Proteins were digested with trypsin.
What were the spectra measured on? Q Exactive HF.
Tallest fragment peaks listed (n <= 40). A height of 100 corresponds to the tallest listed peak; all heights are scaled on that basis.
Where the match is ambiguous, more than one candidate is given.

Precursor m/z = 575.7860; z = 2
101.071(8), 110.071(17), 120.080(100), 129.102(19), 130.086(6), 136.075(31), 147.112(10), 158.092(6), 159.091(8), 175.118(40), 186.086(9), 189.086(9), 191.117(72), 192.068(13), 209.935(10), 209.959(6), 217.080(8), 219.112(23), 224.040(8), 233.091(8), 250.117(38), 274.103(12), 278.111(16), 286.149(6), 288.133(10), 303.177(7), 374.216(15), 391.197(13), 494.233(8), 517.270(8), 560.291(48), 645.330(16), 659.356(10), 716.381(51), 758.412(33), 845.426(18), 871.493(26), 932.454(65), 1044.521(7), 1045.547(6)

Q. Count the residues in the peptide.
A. 10 residues in total.

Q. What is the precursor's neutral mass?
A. The expression (m/z − 1.00728) × 2 evaluates to 1149.557 Da.

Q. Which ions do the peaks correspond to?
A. 175.118 -> y1 +R | 303.177 -> y2 +Q | 374.216 -> y3 +A | 560.291 -> y4 +W | 659.356 -> y5 +V | 716.381 -> y6 +G | 845.426 -> y7 +E | 932.454 -> y8 +S | 219.112 -> b2 +AF | 158.092 -> y1-NH3 | 286.149 -> y2-NH3 | 288.133 -> b3-H2O | 191.117 -> a2 | 189.086 -> int. SE-CO | 217.080 -> int. SE | 274.103 -> int. SEG | 101.071 -> Q immonium | 120.080 -> F immonium | 159.091 -> W immonium

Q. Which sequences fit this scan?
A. {"AFSEGVWAQR": "99%"}

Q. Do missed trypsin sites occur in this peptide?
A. None present.

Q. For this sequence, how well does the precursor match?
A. The calculated m/z is 575.7856, so the error is +0.6 ppm.

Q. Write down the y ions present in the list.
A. y1, y2, y3, y4, y5, y6, y7 and y8.

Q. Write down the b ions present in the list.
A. b2.